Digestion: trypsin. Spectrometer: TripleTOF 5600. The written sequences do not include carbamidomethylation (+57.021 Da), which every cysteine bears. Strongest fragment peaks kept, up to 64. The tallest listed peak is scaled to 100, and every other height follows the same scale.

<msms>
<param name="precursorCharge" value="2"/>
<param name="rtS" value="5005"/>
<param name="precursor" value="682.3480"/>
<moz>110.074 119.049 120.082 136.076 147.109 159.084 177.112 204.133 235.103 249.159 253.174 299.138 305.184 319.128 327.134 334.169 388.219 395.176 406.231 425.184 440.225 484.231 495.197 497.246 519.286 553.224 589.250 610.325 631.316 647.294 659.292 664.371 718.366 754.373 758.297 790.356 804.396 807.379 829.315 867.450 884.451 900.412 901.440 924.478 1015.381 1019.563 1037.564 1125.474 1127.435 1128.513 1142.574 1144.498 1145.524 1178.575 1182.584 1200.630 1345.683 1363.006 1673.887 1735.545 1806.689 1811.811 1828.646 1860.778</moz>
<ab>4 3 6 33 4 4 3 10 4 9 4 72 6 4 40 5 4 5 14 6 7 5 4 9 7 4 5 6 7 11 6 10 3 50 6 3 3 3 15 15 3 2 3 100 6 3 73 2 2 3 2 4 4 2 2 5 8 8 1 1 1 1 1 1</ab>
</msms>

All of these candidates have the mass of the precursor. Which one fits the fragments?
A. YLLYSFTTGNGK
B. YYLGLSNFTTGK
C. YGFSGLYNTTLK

Choice B, YYLGLSNFTTGK. b and y ions matched to peaks: 2 for A, 14 for B and 1 for C.

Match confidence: almost certain, 99%
Assignments:
924.48  y9
1037.56  y10
299.14  a2
754.37  y7
327.13  b2
136.08  imm(Y)
867.45  y8
406.23  y4
204.13  y2
497.25  b4
440.23  b3
519.29  y10^2
120.08  imm(F)
610.33  b5
305.18  y3
1200.63  y11
334.17  y6^2
388.22  y4-18
1019.56  y10-18
1142.57  b10-18